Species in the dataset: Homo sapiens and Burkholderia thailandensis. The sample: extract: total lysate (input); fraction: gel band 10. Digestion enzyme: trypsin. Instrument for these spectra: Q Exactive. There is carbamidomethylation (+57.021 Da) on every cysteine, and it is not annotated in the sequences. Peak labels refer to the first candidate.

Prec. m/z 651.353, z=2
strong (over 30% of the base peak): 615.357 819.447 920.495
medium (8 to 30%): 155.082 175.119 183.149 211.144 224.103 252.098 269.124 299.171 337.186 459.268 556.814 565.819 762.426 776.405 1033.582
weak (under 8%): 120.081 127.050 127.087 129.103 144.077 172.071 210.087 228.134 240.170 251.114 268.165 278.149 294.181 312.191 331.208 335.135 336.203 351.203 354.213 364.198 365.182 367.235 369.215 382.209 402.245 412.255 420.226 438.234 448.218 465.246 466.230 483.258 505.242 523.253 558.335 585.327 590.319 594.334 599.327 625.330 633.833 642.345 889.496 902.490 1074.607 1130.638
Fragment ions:
imm F: 120.08
int(GP-28): 127.09
a2: 144.08
int(GP): 155.08
b2: 172.07
y1: 175.12
int(PL-28): 183.15
int(PL): 211.14
int(VGA): 228.13
b3-18: 251.11
b3-17: 252.10
int(GPL): 268.17
b3: 269.12
int(PLT-18): 294.18
int(PLT): 312.19
y3: 331.21
a4: 354.21
b4-18: 364.20
b4-17: 365.18
int(GPLT): 369.22
b4: 382.21
y4: 402.25
y5: 459.27
b5-18: 465.25
b5-17: 466.23
b5: 483.26
b6-17: 523.25
y12-18^2: 556.81
y6: 558.34
y12^2: 565.82
y13-18^2: 585.33
y13^2: 594.33
y7: 615.36
prec-18^2: 642.35
y8: 762.43
y9: 819.45
y10-18: 902.49
y10: 920.50
y11: 1033.58
y12: 1130.64
Ranking:
* NGPLTGFGVGAGVR - secure
Formula: C57H92N18O17; Share of listed intensity explained: 81%; Cleavages seen: 12 of 13; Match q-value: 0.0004